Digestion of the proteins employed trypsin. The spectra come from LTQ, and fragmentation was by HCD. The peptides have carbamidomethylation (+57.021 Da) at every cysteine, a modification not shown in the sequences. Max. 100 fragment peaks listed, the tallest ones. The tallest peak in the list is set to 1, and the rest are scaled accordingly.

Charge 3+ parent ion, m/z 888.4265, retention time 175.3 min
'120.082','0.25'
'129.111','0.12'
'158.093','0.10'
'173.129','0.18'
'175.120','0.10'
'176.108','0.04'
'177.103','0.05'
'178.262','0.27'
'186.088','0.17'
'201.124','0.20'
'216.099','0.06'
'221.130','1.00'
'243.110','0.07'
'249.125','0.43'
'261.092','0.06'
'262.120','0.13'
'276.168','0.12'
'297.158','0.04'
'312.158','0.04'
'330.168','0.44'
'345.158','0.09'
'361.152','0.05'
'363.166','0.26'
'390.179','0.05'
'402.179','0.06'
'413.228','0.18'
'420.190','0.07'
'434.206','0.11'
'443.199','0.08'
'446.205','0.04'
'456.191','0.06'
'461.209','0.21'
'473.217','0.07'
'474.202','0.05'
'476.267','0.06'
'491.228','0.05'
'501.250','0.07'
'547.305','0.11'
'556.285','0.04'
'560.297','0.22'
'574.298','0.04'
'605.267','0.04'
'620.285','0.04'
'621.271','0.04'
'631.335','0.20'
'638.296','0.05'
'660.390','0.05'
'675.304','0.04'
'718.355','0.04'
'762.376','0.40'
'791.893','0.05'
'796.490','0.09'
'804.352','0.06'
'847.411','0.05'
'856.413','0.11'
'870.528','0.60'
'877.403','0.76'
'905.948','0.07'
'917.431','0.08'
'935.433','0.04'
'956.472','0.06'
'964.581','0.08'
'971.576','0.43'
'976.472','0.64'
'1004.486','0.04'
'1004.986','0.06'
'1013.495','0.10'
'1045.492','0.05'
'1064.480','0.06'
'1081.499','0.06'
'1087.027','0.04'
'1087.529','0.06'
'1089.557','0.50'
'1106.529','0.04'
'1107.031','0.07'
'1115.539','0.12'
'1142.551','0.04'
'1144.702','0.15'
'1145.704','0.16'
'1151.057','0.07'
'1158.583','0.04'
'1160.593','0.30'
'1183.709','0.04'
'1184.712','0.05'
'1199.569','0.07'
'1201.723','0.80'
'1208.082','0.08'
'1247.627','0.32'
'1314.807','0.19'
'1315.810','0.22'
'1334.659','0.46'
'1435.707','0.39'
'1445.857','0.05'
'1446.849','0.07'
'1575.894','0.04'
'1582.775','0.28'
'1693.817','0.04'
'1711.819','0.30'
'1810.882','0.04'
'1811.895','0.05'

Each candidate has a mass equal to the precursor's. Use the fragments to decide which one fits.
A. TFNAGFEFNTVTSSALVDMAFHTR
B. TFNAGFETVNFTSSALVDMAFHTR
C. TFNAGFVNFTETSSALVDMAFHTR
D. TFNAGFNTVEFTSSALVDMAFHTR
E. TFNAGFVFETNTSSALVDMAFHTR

It is D, TFNAGFNTVEFTSSALVDMAFHTR. Totals of matched b and y ions: 24 for A, 27 for B, 24 for C, 32 for D and 24 for E.

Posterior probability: 0.99
Ions assigned: 120.082 -> immonium F, 158.093 -> y1-NH3, 173.129 -> int(TV-CO), 175.120 -> y1, 186.088 -> int(NA), 201.124 -> int(TV), 216.099 -> int(NT), 221.130 -> a2, 243.110 -> int(NAG), 249.125 -> b2, 262.120 -> int(FN), 276.168 -> y2, 312.158 -> int(TVE-H2O), 330.168 -> int(TVE), 345.158 -> b3-H2O, 363.166 -> b3, 390.179 -> int(FNAG), 413.228 -> y3, 420.190 -> int(GFNT), 434.206 -> b4, 473.217 -> b5-H2O, 474.202 -> b5-NH3, 491.228 -> b5, 560.297 -> y4, 620.285 -> b6-H2O, 621.271 -> b6-NH3, 631.335 -> y5, 638.296 -> b6, 718.355 -> y13^2, 762.376 -> y6, 791.893 -> y14^2, 847.411 -> y15-H2O^2, 856.413 -> y15^2, 877.403 -> y7, 905.948 -> y16^2, 935.433 -> b9-NH3, 956.472 -> y17^2, 976.472 -> y8, 1004.486 -> y18-H2O^2, 1004.986 -> y18-NH3^2, 1013.495 -> y18^2, 1064.480 -> b10-NH3, 1081.499 -> b10, 1087.027 -> y19^2, 1087.529 -> y19^2 iso1, 1089.557 -> y9, 1106.529 -> y20-H2O^2, 1107.031 -> y20-NH3^2, 1115.539 -> y20^2, 1142.551 -> y21-NH3^2, 1151.057 -> y21^2, 1160.593 -> y10, 1199.569 -> y22-NH3^2, 1208.082 -> y22^2, 1247.627 -> y11, 1334.659 -> y12, 1435.707 -> y13, 1582.775 -> y14, 1693.817 -> y15-H2O, 1711.819 -> y15, 1810.882 -> y16, 1811.895 -> y16 iso1